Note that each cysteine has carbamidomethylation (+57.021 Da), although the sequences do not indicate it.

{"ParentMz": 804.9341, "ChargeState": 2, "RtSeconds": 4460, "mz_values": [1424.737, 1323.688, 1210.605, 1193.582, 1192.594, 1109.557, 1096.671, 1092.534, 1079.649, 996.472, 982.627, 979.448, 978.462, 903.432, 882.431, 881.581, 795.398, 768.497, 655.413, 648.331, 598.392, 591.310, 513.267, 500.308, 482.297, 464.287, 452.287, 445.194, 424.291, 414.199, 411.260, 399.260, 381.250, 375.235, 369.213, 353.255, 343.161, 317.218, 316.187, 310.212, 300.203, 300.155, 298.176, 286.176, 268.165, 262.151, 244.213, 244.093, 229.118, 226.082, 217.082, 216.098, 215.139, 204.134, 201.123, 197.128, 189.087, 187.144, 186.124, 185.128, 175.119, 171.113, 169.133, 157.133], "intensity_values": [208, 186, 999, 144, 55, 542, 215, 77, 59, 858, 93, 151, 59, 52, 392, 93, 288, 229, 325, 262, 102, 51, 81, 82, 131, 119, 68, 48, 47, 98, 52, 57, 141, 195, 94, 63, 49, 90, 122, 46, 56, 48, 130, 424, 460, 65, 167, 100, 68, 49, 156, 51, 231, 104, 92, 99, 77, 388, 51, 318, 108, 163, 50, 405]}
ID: AITITLNSFGTDLSR, probability 0.99
Modifications: none; Precursor mass error: +1.1 ppm; Explained intensity: 74%; Species: Entamoeba histolytica; Measured neutral mass: 1607.854 Da
Annotated peaks: 1210.605 y11 | 996.472 y9 | 1109.557 y10 | 268.165 b3-H2O | 286.176 b3 | 157.133 a2 | 882.431 y8 | 187.144 int IT-CO | 185.128 b2 | 795.398 y7 | 648.331 y6 | 215.139 int IT | 1424.737 y13 | 375.235 y3 | 1323.688 y12 | 217.082 int TD | 979.448 y9-NH3 | 1193.582 y11-NH3 | 381.250 b4-H2O | 482.297 b5-H2O | 298.176 int TIT-H2O | 316.187 int TIT | 175.119 y1 | 197.128 int IT-H2O | 201.123 int LS | 500.308 b5 | 1092.534 y10-NH3 | 189.087 int TD-CO | 229.118 int DL | 262.151 y2 | 978.462 y9-H2O | 399.260 b4 | 1192.594 y11-H2O | 591.310 y5
Apparently also in the isolation window: AVENVNTIIGPALLGK/2 at m/z 804.97, with 171.113 b2 | 204.134 y2 | 300.155 b3 | 317.218 y3 | 414.199 b4 | 513.267 b5 | 598.392 y6 | 655.413 y7 | 768.497 y8 | 881.581 y9 | 982.627 y10 | 1096.671 y11

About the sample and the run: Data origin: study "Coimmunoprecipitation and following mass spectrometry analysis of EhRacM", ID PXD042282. Sample from Entamoeba histolytica HM-1:IMSS. Sample conditions: strain: HM-1:IMSS; material: trophozoites; genotype: empty vector (pEhEx-HA mock); treatment: DSP crosslinking; medium: BIS medium; extract: anti-HA co-immunoprecipitation eluate. The peptides come from proteins digested with trypsin. The mass spectrometer used for acquisition was Orbitrap Fusion Lumos.